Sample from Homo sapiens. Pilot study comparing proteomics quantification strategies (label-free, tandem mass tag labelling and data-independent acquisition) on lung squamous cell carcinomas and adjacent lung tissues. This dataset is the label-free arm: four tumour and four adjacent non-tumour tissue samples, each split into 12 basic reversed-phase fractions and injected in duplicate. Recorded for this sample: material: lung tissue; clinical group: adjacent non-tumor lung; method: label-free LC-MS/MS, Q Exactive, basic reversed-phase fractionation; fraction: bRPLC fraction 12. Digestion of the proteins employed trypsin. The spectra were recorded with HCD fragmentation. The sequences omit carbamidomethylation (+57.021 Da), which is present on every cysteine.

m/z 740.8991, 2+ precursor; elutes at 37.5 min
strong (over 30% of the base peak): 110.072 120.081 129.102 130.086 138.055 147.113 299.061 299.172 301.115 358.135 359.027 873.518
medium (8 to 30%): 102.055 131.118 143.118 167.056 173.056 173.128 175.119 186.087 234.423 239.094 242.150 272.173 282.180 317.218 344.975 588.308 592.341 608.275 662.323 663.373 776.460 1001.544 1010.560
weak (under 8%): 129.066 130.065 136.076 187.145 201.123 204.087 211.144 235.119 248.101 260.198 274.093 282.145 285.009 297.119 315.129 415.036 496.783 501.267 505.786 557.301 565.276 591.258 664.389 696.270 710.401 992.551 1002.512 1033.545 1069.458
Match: (carb)-EQGIHPLAFQGLK
How sure: 0.99
Also possible: -
Modifications: carbamylation on the N-terminus | Chemical formula: C67H105N19O19 | Theoretical neutral mass: 1479.7834 Da | Precursor mass error: +0.2 ppm | From protein: Podocan (PODN, Q7Z5L7) | Protein positions: 347-359 | Species: Homo sapiens | Precursor neutral mass: 1479.784 Da
Annotated peaks: 147.113 y1+ +K; 260.198 y2+ +L; 317.218 y3+ +G; 592.341 y5+ +FQ; 663.373 y6+ +A; 776.460 y7+ +L; 873.518 y8+ +P; 1010.560 y9+ +H; 505.786 y9++; 173.056 b1+ +(carb)-E; 301.115 b2+ +Q; 358.135 b3+ +G; 608.275 b5+ +IH; 129.102 y1-H2O+; 130.086 y1-NH3+; 591.258 b5-NH3+; 186.087 internal QG; 211.144 internal PL; 235.119 internal HP; 282.180 internal PLA; 299.172 internal QGI; 102.055 immonium E; 110.072 immonium H; 120.081 immonium F